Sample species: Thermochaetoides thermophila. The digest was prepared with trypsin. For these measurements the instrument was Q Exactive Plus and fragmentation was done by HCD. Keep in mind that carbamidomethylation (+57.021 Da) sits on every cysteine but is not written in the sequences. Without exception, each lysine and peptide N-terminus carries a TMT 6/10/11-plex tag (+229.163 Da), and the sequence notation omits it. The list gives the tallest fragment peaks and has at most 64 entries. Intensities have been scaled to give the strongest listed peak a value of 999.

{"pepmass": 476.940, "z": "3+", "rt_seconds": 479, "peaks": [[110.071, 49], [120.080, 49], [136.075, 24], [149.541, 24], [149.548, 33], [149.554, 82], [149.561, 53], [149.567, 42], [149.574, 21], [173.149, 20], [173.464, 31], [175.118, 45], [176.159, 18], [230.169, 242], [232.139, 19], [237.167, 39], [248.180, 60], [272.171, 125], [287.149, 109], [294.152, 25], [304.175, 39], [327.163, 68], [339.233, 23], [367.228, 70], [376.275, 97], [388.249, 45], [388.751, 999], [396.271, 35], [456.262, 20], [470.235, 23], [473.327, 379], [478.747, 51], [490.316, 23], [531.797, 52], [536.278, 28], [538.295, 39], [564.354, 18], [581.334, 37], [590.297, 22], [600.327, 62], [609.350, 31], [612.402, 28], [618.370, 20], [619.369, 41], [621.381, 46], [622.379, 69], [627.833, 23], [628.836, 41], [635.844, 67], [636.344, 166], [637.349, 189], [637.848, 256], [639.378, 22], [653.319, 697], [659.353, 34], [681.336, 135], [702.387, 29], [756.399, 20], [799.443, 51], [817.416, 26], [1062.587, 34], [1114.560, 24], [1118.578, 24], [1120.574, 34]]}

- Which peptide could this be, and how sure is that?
  HGNDFRPK (prob. 0.98)

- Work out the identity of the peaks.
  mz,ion
376.275,y1
473.327,y2
237.167,y2²⁺
388.751,y4²⁺
1062.587,y7
531.797,y7²⁺
367.228,b1
538.295,b3
653.319,b4
327.163,b4²⁺
478.747,b6²⁺
612.402,y3-NH3
470.235,b6-NH3²⁺
339.233,a1
304.175,int. FR
110.071,imm. H
120.080,imm. F
230.169,intact tag

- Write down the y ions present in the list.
  y1, y2, y4 and y7.

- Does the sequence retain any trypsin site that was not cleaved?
  Missed cleavages: none.